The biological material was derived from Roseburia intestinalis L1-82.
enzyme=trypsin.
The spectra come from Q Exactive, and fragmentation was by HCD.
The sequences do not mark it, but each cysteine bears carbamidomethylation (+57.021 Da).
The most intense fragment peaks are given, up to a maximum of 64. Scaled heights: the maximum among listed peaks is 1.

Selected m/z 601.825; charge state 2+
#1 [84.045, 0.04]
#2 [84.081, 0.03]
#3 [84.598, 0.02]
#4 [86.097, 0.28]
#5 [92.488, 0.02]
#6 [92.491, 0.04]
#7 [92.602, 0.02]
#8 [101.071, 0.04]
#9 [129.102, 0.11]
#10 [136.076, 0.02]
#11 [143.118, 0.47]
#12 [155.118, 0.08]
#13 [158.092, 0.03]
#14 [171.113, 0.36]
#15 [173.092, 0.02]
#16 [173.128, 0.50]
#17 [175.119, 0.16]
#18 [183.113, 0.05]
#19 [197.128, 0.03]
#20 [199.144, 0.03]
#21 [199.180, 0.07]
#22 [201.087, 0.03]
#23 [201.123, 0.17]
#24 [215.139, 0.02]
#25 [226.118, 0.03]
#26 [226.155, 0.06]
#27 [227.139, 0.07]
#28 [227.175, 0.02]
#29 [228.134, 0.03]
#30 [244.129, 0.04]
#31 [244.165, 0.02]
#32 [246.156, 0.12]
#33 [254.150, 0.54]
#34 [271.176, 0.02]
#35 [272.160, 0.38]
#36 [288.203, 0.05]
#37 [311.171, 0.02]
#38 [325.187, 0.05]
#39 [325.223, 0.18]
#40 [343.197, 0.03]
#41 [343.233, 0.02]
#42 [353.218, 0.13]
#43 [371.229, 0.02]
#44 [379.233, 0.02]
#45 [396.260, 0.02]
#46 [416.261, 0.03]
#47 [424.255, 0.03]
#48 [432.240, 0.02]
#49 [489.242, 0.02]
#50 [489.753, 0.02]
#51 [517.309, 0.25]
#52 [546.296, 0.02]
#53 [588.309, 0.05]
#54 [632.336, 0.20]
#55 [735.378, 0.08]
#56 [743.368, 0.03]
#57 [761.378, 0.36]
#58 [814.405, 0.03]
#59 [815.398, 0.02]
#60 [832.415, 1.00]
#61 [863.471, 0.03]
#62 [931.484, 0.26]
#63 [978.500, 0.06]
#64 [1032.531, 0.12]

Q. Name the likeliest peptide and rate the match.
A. GLTVAEDTQLR - 0.99

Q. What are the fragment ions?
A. [(175.119, "y1"), (288.203, "y2"), (416.261, "y3"), (517.309, "y4"), (632.336, "y5"), (761.378, "y6"), (832.415, "y7"), (931.484, "y8"), (1032.531, "y9"), (171.113, "b2"), (272.160, "b3"), (371.229, "b4"), (158.092, "y1-NH3"), (271.176, "y2-NH3"), (743.368, "y6-H2O"), (814.405, "y7-H2O"), (254.150, "b3-H2O"), (353.218, "b4-H2O"), (424.255, "b5-H2O"), (143.118, "a2"), (244.165, "a3"), (343.233, "a4"), (173.092, "int AE-CO"), (173.128, "int TV-CO"), (183.113, "int TV-H2O"), (197.128, "int LT-H2O"), (201.087, "int AE"), (201.123, "int TV"), (215.139, "int LT"), (325.187, "int TQL-H2O"), (343.197, "int TQL"), (84.045, "imm E-H2O"), (86.097, "imm L/I"), (101.071, "imm Q")]

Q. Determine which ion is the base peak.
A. The ion at m/z 832.415 is y7, corresponding to the last 7 residues (AEDTQLR), charge 1+.

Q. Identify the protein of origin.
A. Large ribosomal subunit protein uL10 (rplJ, C7G6S3), residues 31 to 41.

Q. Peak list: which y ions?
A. y1, y2, y3, y4, y5, y6, y7, y8 and y9.

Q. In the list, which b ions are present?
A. b2, b3 and b4.